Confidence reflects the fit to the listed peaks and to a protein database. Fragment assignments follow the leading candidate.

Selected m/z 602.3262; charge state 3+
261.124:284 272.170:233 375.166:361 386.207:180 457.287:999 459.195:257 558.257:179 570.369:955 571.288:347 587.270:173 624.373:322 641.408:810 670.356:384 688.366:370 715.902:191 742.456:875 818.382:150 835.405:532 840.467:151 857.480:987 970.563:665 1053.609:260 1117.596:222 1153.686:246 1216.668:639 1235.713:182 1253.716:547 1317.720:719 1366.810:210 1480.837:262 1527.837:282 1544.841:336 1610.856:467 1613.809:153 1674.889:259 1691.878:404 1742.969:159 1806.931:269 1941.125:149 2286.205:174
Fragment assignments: {"y2": 272.170, "y4": 457.287, "y5": 570.369, "y6": 641.408, "y7": 742.456, "y8": 857.480, "y9": 970.563, "y10": 1117.596, "y11": 1216.668, "y12": 1317.720, "y13²⁺": 715.902, "y14": 1544.841, "y15": 1691.878, "b2": 261.124, "b3": 375.166, "b6": 688.366, "b7": 835.405, "y6-NH3": 624.373, "y12-CH4SO": 1253.716, "y14-CH4SO": 1480.837, "b5-H2O": 571.288, "b6-H2O": 670.356, "b7-NH3": 818.382, "b15-NH3": 1613.809}
ID: IM(ox)NLTVM(ox)LDTALGKPR (near certain, 99%)
Calculated mass: 1803.9587 Da
Matched intensity: 77%
Bond coverage: 13 of 15
Protein's organism: Mus musculus

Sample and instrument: The specimen is from Mus musculus. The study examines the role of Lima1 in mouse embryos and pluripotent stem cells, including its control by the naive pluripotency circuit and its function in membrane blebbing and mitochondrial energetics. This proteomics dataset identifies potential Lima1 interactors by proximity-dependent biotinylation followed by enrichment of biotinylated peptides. Proteins were proteolysed with trypsin. Instrument of acquisition: timsTOF Pro. Where isotope peaks gave a fragment's charge, it was converted to its singly charged m/z.